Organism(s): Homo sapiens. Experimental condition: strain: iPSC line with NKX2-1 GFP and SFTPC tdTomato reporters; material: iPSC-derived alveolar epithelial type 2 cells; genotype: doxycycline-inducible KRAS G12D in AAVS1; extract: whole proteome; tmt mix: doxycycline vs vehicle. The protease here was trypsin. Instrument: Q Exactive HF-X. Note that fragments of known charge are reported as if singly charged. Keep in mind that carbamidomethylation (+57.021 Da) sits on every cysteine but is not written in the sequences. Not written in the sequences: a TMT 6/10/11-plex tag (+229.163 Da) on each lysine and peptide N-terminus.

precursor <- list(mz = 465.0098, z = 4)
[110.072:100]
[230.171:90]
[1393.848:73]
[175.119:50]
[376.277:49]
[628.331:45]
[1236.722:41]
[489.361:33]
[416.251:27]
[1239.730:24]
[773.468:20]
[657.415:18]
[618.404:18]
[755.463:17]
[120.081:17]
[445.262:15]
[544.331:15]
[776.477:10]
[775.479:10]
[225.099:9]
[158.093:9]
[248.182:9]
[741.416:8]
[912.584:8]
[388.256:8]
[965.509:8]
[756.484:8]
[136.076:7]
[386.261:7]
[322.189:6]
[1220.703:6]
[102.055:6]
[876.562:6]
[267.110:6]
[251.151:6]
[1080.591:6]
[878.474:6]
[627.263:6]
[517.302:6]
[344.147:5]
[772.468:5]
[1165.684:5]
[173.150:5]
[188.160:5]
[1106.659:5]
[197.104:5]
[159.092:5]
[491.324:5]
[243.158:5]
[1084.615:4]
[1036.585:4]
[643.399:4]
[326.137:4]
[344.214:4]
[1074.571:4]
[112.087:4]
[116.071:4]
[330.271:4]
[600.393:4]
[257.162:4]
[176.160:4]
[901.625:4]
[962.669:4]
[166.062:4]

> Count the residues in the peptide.
Its length is 11 residues.

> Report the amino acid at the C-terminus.
It is lysine (K).

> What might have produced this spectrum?
1. WPDLHSHHELK | confident

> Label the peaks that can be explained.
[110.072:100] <H immonium>
[230.171:90] <whole tag>
[1393.848:73] <?>
[175.119:50] <?>
[376.277:49] <y1>
[628.331:45] <b3>
[1236.722:41] <?>
[489.361:33] <y2>
[416.251:27] <b1>
[1239.730:24] <?>
[773.468:20] <?>
[657.415:18] <?>
[618.404:18] <y3>
[755.463:17] <y4>
[120.081:17] <?>
[445.262:15] <?>
[544.331:15] <?>
[776.477:10] <?>
[775.479:10] <?>
[225.099:9] <?>
[158.093:9] <?>
[248.182:9] <?>
[741.416:8] <b4>
[912.584:8] <?>
[388.256:8] <a1>
[965.509:8] <b6>
[756.484:8] <?>
[136.076:7] <?>
[386.261:7] <?>
[322.189:6] <?>
[1220.703:6] <?>
[102.055:6] <E immonium>
[876.562:6] <?>
[267.110:6] <?>
[251.151:6] <?>
[1080.591:6] <?>
[878.474:6] <b5>
[627.263:6] <?>
[517.302:6] <?>
[344.147:5] <?>
[772.468:5] <?>
[1165.684:5] <?>
[173.150:5] <?>
[188.160:5] <?>
[1106.659:5] <?>
[197.104:5] <?>
[159.092:5] <W immonium>
[491.324:5] <?>
[243.158:5] <?>
[1084.615:4] <?>
[1036.585:4] <?>
[643.399:4] <?>
[326.137:4] <?>
[344.214:4] <?>
[1074.571:4] <?>
[112.087:4] <?>
[116.071:4] <?>
[330.271:4] <?>
[600.393:4] <y3-H2O>
[257.162:4] <?>
[176.160:4] <?>
[901.625:4] <?>
[962.669:4] <?>
[166.062:4] <?>

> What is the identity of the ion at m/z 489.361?
m/z: 489.361 | Ion: y2 | Description: the last 2 residues (LK), charge 1+